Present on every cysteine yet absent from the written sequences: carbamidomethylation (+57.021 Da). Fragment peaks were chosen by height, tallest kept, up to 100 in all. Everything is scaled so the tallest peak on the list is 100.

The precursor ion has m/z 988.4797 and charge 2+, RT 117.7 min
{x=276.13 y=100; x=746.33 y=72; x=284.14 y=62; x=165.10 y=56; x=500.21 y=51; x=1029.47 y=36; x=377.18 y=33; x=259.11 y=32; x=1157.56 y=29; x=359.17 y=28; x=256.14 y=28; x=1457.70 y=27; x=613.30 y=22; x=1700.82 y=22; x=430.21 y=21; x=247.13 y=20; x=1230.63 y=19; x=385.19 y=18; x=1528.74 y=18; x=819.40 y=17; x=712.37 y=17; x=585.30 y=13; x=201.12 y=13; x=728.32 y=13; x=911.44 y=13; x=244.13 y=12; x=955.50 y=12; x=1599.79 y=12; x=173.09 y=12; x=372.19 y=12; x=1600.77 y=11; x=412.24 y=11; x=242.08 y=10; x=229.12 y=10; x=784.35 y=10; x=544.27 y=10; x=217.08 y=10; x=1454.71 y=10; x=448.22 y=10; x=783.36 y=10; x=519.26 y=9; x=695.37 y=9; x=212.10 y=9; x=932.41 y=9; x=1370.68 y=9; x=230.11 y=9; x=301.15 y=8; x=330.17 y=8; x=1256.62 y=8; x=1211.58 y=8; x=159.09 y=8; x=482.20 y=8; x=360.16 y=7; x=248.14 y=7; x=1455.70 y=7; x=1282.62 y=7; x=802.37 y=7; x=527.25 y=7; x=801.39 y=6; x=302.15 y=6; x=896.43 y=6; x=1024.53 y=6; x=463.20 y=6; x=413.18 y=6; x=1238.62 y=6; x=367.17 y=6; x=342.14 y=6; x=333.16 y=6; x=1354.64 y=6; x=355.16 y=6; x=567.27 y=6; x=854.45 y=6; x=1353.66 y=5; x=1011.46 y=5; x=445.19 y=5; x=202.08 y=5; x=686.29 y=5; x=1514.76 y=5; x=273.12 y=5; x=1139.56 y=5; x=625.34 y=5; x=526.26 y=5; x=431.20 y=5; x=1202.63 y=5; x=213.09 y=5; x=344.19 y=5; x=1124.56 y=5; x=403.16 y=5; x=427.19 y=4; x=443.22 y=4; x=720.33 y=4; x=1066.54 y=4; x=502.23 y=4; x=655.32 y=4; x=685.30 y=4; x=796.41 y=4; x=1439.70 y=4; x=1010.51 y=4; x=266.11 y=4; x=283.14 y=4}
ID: FQTAASNVKPWPWTDLD
Reliability: near certain
Elemental formula: C92H130N22O27
Share of listed intensity explained: 72%
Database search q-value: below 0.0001
From protein: DUF4389 domain-containing protein (SPO0456, Q5LW86)
Protein positions: 86-102
Species: Ruegeria pomeroyi
Interpreted peaks: y2 247.13 | y4 463.20 | y6 746.33 | y7 932.41 | y8 1029.47 | y9 1157.56 | y10 1256.62 | y11 1370.68 | y12 1457.70 | y13 1528.74 | y14 1599.79 | y15 1700.82 | b2 276.13 | b3 377.18 | b4 448.22 | b5 519.26 | b7 720.33 | b8 819.40 | b11 1230.63 | y2-H2O 229.12 | y4-H2O 445.19 | y6-H2O 728.32 | y8-H2O 1011.46 | y9-H2O 1139.56 | y10-H2O 1238.62 | y12-H2O 1439.70 | b2-NH3 259.11 | b3-H2O 359.17 | b3-NH3 360.16 | b4-H2O 430.21 | b5-NH3 502.23 | b8-H2O 801.39 | b8-NH3 802.37 | a2 248.14 | a11 1202.63 | int. TA 173.09 | int. SN 202.08 | int. QT-H2O 212.10 | int. TD 217.08 | int. QT 230.11 | int. TAA 244.13 | int. PW-CO 256.14 | int. ASN 273.12 | int. QTA-H2O 283.14 | int. PW 284.14 | int. QTA 301.15 | int. TDL 330.17 | int. PWT-H2O 367.17 | int. QTAA 372.19 | int. PWT 385.19 | int. WTD 403.16 | int. KPW 412.24 | int. PWTD 500.21 | int. PWPW 567.27 | int. PWTDL 613.30 | imm. W 159.09

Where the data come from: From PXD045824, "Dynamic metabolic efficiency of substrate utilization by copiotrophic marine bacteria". Species listed for the study: Alteromonas macleodii and Ruegeria pomeroyi DSS-3. The sample: strain: DSS-3; material: cells; medium: acetate. For digestion, trypsin was used. Instrument | Orbitrap Fusion.